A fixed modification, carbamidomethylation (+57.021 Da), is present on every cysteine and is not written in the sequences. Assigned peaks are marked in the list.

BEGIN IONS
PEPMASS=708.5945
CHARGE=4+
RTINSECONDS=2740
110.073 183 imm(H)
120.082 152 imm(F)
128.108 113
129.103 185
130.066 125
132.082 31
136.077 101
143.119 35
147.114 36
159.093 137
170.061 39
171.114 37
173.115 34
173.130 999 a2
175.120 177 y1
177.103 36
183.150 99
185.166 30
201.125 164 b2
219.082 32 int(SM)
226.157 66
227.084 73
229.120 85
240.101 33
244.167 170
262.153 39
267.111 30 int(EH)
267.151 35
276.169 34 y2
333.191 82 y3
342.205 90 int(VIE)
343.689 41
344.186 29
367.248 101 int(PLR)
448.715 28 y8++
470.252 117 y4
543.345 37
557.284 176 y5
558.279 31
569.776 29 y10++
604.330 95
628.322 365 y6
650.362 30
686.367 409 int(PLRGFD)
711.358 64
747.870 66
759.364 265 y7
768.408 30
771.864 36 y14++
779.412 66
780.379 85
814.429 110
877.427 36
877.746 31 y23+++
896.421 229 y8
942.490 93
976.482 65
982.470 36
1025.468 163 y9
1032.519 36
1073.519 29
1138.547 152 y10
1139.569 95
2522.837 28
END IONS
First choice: SIPLRGFDQQM[+15.9949]SSMVIEHMASHGTR
Confidence: strong, 95%
Runners-up: none in contention
Monoisotopic mass: 2830.3313 Da
Precursor error: +6.2 ppm
Bond coverage: 12 of 24
Organism: Homo sapiens
Neutral mass: 2830.349 Da
Order not fixed by the main ion series: S1-I2, P3-M11, S12-V15

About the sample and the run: The biological source of the sample is Homo sapiens. The sample was digested using trypsin. The spectra were recorded with HCD fragmentation.